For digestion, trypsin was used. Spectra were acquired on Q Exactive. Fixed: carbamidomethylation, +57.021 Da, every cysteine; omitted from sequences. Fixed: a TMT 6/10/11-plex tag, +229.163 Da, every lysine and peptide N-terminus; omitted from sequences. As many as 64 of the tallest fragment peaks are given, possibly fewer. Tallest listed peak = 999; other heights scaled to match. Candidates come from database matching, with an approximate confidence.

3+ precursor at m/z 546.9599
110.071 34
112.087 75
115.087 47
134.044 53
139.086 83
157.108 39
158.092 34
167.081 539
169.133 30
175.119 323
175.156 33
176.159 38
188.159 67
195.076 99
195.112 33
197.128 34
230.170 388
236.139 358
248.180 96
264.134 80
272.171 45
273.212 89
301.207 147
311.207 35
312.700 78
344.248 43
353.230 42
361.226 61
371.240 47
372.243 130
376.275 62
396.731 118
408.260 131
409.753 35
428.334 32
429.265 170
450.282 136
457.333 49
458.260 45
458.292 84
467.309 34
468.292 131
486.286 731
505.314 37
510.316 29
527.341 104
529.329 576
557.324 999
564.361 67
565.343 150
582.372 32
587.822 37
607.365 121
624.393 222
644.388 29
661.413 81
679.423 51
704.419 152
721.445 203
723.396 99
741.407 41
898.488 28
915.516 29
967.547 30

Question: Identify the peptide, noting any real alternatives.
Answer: AAGGAPS(+79.97)PPPPVRR, 99%

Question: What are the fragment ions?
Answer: y1 = 175.119, y4 = 527.341, y5 = 624.393, y5^2 = 312.700, y6 = 721.445, y6^2 = 361.226, y7^2 = 409.753, b1 = 301.207, b2 = 372.243, b3 = 429.265, b4 = 486.286, b5 = 557.324, y1-H2O = 157.108, y1-NH3 = 158.092, y4-NH3 = 510.316, y5-NH3 = 607.365, y6-NH3 = 704.419, b7-H3PO4 = 723.396, a1 = 273.212, a2 = 344.248, a4 = 458.292, a5 = 529.329, internal PV-CO = 169.133, internal PP = 195.112, internal PV = 197.128, internal PVR = 353.230, internal PPVR = 450.282, internal PPPPVR = 644.388, Imm-R-NH3 = 112.087, tag ion = 230.170